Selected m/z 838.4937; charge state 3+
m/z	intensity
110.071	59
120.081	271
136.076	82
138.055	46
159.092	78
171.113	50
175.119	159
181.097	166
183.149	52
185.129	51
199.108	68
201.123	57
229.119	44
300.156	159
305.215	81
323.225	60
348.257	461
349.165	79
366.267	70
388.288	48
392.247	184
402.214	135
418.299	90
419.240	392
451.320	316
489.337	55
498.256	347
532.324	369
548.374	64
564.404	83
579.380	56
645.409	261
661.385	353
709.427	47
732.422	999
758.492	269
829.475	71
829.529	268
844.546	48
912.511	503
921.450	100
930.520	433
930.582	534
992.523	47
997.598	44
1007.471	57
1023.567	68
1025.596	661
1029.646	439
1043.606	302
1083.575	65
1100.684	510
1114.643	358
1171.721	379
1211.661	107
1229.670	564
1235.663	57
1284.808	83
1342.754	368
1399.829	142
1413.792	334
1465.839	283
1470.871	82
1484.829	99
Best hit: [TMTpro]-LAGDAPTLADLAAVTALLLPFR [99%]
Elemental formula: C110[13C]7H194N26[15N]2O32 | Calculated monoisotopic mass: 2512.4590 Da | Mass error: +0.1 ppm | Cleavages seen: 19 of 21 | Neutral mass: 2512.459 Da | Peptide ends: one end was not made by the enzyme | Residues whose order the peaks leave open: G3-D4, P20-F21
Peak assignments:
m/z 732.422: b5
m/z 1025.596: b8-H2O
m/z 1229.670: b10
m/z 930.582: y8
m/z 1100.684: y10
m/z 912.511: b7-H2O
m/z 1029.646: y9
m/z 930.520: b7
m/z 419.240: y3
m/z 1171.721: y11
m/z 532.324: y4
m/z 1342.754: b11
m/z 1114.643: b9
m/z 661.385: b4
m/z 498.256: internal-PTLAD
m/z 1413.792: b12
m/z 1043.606: b8
m/z 120.081: immonium F
m/z 758.492: y6
m/z 829.529: y7
m/z 645.409: y5
m/z 181.097: internal-PT-H2O
m/z 175.119: y1
m/z 300.156: internal-LAD
m/z 1399.829: y13
m/z 402.214: y3-NH3
m/z 1211.661: b10-H2O
m/z 1484.829: b13
m/z 418.299: b1
m/z 1284.808: y12
m/z 1470.871: y14
m/z 305.215: whole tag
m/z 829.475: b6
m/z 199.108: internal-PT
m/z 201.123: internal-VT
m/z 489.337: b2
m/z 185.129: internal-LA
m/z 171.113: internal-AV
m/z 229.119: internal-DL

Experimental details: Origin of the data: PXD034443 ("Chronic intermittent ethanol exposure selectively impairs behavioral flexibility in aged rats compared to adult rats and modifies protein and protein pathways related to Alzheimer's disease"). Species of origin: Rattus norvegicus. Sample details: material: hippocampus; time: aged (70 weeks old at start); tmt mix: ethanol gavage and water gavage rats; fraction: 4. Digestion: trypsin. For these measurements the instrument was Q Exactive HF.